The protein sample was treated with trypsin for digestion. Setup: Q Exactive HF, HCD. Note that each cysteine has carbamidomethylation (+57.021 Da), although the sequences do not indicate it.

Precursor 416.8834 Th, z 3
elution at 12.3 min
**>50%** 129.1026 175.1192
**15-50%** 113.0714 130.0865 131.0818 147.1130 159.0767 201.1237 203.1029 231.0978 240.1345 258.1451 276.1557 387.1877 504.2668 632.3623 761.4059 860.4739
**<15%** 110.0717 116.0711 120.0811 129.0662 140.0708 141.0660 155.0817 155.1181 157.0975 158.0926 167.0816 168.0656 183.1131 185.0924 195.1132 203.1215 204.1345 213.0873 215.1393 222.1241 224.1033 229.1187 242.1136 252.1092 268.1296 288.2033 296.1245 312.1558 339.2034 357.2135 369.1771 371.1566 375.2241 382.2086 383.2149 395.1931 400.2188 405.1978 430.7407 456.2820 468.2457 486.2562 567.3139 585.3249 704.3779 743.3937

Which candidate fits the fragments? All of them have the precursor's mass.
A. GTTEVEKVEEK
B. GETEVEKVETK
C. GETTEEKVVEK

The answer is A.

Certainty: very high
Labelled peaks:
147.1130  y1
276.1557  y2
405.1978  y3
203.1029  y3^2
504.2668  y4
632.3623  y5
761.4059  y6
860.4739  y7
430.7407  y7^2
159.0767  b2
129.1026  y1-H2O
130.0865  y1-NH3
258.1451  y2-H2O
387.1877  y3-H2O
486.2562  y4-H2O
743.3937  y6-H2O
141.0660  b2-H2O
242.1136  b3-H2O
371.1566  b4-H2O
131.0818  a2
201.1237  int. EV-CO
213.0873  int. TE-H2O
229.1187  int. EV
231.0978  int. TE
339.2034  int. VEK-H2O
357.2135  int. VEK
456.2820  int. VEKV